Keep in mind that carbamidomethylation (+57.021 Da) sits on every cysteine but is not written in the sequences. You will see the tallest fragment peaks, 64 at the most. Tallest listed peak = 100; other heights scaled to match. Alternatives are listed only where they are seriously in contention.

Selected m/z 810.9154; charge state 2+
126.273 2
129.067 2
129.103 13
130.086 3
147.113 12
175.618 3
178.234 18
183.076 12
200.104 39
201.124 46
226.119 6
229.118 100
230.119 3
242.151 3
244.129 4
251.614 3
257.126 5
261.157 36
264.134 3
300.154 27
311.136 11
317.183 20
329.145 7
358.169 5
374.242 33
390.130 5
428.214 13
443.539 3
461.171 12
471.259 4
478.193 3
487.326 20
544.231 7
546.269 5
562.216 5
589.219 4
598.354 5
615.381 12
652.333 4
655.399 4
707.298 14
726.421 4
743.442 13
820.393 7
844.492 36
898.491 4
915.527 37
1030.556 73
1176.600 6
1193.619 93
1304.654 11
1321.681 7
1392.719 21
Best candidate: VEAQYDATQQILNK, 99%
Modifications: none | Formula: C70H113N19O25 | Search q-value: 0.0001
Identified fragments: y_1 at 147.11, y_2 at 261.16, y_3 at 374.24, y_4 at 487.33, y_5 at 615.38, y_6 at 743.44, y_7 at 844.49, y_8 at 915.53, y_9 at 1030.56, y_10 at 1193.62, y_11 at 1321.68, y_12 at 1392.72, b_2 at 229.12, b_3 at 300.15, b_4 at 428.21, y_1-H2O at 129.10, y_1-NH3 at 130.09, y_2-NH3 at 244.13, y_5-NH3 at 598.35, y_6-NH3 at 726.42, y_10-NH3 at 1176.60, y_11-NH3 at 1304.65, y_11-H2O++ at 652.33, a_2 at 201.12, int AQ at 200.10, int QI at 242.15, int QQ at 257.13, int EAQ-H2O at 311.14, int EAQ at 329.15, int TQQI at 471.26, int AQYD at 478.19

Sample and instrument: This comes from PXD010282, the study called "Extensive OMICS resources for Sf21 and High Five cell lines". Species listed for the study: Spodoptera frugiperda and Trichoplusia ni. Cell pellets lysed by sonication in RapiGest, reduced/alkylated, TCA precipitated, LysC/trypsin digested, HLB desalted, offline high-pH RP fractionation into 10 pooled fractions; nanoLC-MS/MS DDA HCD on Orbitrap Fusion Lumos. Recorded for this sample: strain: High Five; material: cells; extract: tryptic peptides, high pH reversed-phase prefractionated; method: MaxQuant Andromeda peak list, HCD FTMS. The peptides result from digestion with trypsin. Note that fragments of known charge are reported as if singly charged.